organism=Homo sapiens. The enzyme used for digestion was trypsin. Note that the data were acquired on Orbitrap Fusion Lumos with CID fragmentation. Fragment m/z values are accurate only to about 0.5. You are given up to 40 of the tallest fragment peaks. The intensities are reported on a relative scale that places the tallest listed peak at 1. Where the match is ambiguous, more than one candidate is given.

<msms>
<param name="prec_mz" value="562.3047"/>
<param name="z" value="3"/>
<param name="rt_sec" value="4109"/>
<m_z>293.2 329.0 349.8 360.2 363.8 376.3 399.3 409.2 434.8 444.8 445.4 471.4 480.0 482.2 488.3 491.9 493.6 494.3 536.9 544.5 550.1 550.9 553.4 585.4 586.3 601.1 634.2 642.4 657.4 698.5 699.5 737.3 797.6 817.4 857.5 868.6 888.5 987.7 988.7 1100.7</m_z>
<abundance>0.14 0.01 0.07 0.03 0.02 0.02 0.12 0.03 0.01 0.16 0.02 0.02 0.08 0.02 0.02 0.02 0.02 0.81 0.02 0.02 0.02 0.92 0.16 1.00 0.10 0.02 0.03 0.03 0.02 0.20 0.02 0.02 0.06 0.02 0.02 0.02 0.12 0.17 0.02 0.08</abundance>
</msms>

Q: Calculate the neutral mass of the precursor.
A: 1683.892 Da; that is (m/z − 1.00728) times 3.

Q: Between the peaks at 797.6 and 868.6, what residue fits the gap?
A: It works out to 71.0, which fits alanine (A) (residue mass 71.0).

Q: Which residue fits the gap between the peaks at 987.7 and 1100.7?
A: The gap comes to 113.0. The residue that fits is leucine or isoleucine (L/I), residue mass 113.1.

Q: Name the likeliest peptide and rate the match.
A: [+229.1629]-QIDAC[+57.0215]AVIPQGQR (99%)

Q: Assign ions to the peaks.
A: 360.2 (y3) | 488.3 (y4) | 585.4 (y5) | 293.2 (y5^2) | 698.5 (y6) | 349.8 (y6^2) | 797.6 (y7) | 399.3 (y7^2) | 868.6 (y8) | 817.4 (b5) | 409.2 (b5^2) | 888.5 (b6) | 444.8 (b6^2) | 987.7 (b7) | 494.3 (b7^2) | 1100.7 (b8) | 699.5 (y6 M+1) | 988.7 (b7 M+1)

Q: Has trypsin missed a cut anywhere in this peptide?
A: There are none.